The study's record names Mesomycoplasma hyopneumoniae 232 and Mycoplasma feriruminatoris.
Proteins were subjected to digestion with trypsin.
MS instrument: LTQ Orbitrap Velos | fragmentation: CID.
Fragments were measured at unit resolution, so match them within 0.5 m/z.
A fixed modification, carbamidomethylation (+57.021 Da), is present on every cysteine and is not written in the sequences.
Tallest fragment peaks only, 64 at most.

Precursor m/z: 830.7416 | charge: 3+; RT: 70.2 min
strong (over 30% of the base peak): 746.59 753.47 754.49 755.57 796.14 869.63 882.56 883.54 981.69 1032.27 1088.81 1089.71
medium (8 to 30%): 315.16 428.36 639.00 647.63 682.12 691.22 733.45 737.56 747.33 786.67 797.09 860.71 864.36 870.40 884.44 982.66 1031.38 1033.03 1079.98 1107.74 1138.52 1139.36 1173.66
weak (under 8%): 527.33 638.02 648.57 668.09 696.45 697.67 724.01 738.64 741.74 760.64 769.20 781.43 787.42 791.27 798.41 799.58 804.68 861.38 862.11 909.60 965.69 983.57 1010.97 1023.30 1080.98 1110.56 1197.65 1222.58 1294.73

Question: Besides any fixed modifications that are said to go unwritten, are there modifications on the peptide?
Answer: No.

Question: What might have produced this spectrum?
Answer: NTVDFRPNYDASEVEPEVLPAK, probability 0.99

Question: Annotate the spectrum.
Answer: 1088.81 -> y19^2 or b19^2; 753.47 -> y7; 882.56 -> y8; 869.63 -> b15^2; 746.59 -> b13-H2O^2; 754.49 -> y7 13C; 1032.27 -> b18^2; 981.69 -> y9; 883.54 -> y8 13C; 796.14 -> b14-H2O^2; 860.71 -> b15-H2O^2; 1138.52 -> y20^2; 428.36 -> y4; 691.22 -> b12^2; 315.16 -> b3 or y3; 1031.38 -> y18^2; 647.63 -> b11^2; 639.00 -> y17^3 or b11-NH3^2; 733.45 -> b6; 1197.65 -> y11; 1110.56 -> y10; 1222.58 -> b10; 527.33 -> y5

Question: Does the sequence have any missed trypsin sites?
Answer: No.

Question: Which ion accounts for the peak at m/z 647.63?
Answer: The signal at m/z 647.63 corresponds to b11^2, namely the first 11 residues (NTVDFRPNYDA), charge 2+.

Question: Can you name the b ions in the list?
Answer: b6, b10, b11, b12, b15 and b18.

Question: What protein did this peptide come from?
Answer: DNA topoisomerase (ATP-hydrolyzing) (gyrA, Q600B1, Mesomycoplasma hyopneumoniae), residues 179 to 200.